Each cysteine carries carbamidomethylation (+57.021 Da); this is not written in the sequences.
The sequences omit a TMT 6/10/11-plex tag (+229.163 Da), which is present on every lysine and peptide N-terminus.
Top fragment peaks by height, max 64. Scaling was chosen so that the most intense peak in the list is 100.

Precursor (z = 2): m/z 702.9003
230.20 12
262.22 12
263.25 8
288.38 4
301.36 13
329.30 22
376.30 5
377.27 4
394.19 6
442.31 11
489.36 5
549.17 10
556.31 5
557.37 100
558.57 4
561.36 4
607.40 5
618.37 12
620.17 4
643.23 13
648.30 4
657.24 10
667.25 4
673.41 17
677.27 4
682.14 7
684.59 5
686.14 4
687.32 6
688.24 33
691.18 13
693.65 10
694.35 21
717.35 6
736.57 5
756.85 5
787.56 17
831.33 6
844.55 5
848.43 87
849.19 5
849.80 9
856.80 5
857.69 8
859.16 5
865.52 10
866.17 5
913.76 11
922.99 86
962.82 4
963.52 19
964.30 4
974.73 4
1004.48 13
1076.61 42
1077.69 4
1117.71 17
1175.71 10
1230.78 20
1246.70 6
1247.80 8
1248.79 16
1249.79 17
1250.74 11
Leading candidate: VIDMVGCLLR
Certainty: 99%
Modifications: only the fixed ones | Calculated monoisotopic mass: 1403.7832 Da | Mass error: +2.0 ppm | Explained intensity: 50% | Cleavages seen: 9 of 9 | Protein: MYND-type domain-containing protein (PAPYR_1952, A0ABQ8US87) | Position in protein: 249-258 | Organism: Paratrimastix pyriformis
Fragment ions:
230.20 12 unknown
262.22 12 unknown
263.25 8 unknown
288.38 4 y2
301.36 13 a1
329.30 22 b1
376.30 5 unknown
377.27 4 unknown
394.19 6 unknown
442.31 11 b2
489.36 5 unknown
549.17 10 unknown
556.31 5 unknown
557.37 100 b3
558.57 4 unknown
561.36 4 y4
607.40 5 unknown
618.37 12 y5
620.17 4 unknown
643.23 13 unknown
648.30 4 unknown
657.24 10 unknown
667.25 4 unknown
673.41 17 unknown
677.27 4 unknown
682.14 7 unknown
684.59 5 unknown
686.14 4 unknown
687.32 6 unknown
688.24 33 b4
691.18 13 unknown
693.65 10 unknown
694.35 21 unknown
717.35 6 y6
736.57 5 unknown
756.85 5 unknown
787.56 17 b5
831.33 6 unknown
844.55 5 b6
848.43 87 y7
849.19 5 unknown
849.80 9 unknown
856.80 5 unknown
857.69 8 unknown
859.16 5 unknown
865.52 10 unknown
866.17 5 unknown
913.76 11 unknown
922.99 86 unknown
962.82 4 unknown
963.52 19 y8
964.30 4 unknown
974.73 4 unknown
1004.48 13 b7
1076.61 42 y9
1077.69 4 y9 isotope
1117.71 17 b8
1175.71 10 unknown
1230.78 20 b9
1246.70 6 unknown
1247.80 8 unknown
1248.79 16 unknown
1249.79 17 unknown
1250.74 11 unknown

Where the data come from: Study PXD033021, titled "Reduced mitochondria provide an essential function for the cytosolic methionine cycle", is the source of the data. Origin (species): Paratrimastix pyriformis. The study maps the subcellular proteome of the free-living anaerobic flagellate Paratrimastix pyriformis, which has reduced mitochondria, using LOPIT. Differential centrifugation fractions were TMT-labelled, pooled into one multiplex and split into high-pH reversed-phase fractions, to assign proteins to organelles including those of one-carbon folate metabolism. Recorded for this sample: material: cells; tmt channels: differential centrifugation subcellular fractions (LOPIT). Digestion protease: trypsin. The mass spectrometer used was Orbitrap Fusion, with CID as the fragmentation method. The fragment scans are low resolution (about ±0.5 m/z).